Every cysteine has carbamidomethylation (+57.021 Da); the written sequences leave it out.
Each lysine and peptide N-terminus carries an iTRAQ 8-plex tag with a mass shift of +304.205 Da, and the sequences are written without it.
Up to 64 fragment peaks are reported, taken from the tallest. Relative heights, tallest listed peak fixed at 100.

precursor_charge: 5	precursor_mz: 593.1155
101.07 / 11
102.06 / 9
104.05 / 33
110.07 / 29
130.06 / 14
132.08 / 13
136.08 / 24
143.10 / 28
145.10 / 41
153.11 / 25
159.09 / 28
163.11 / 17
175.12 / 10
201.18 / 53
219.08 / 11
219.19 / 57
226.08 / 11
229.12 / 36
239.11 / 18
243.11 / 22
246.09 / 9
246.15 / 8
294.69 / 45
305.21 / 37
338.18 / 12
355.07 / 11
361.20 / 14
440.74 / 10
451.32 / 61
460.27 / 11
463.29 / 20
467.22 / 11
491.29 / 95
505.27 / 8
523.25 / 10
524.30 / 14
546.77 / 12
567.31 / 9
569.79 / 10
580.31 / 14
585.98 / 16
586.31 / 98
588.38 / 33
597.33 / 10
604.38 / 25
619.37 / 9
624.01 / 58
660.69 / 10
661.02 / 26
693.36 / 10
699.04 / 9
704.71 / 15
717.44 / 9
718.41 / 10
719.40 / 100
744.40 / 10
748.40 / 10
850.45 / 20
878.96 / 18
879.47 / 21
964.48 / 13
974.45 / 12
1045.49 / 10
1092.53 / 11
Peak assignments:
b3	719.40
y9^3	586.31
b1	491.29
y1	451.32
y10^3	624.01
y2^2	294.69
cleaved tag	305.21
int(LD)	229.12
y2	588.38
Imm-M	104.05
Imm-H	110.07
Imm-W	159.09
b2	604.38
Imm-Y	136.08
int(NQ)	243.11
y9^2 isotope	879.47
a1	463.29
b4	850.45
y9^2	878.96
y12^3	704.71
y7^3	524.30
b5	964.48
b6	1092.53
Imm-Q	101.07
y4^2	440.74
y6^2	569.79
Imm-E	102.06
y8^3	567.31
int(MN)	246.09
int(GEK)	619.37
y5^2	505.27
Interpretation: WLDMNQLGEKEEYEHK
Estimated probability: 0.99
Mods: only the fixed ones | Matched intensity: 63% | Cleavages seen: 14 of 15 | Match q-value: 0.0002 | Measured neutral mass: 2960.541 Da

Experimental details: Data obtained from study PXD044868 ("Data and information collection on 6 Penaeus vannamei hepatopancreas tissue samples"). Source species: Penaeus vannamei. Conditions of this sample: material: hepatopancreas; treatment: white spot syndrome virus infection; time: 12 h post infection. Enzymatic digestion was performed using trypsin. Data were collected on Q Exactive HF.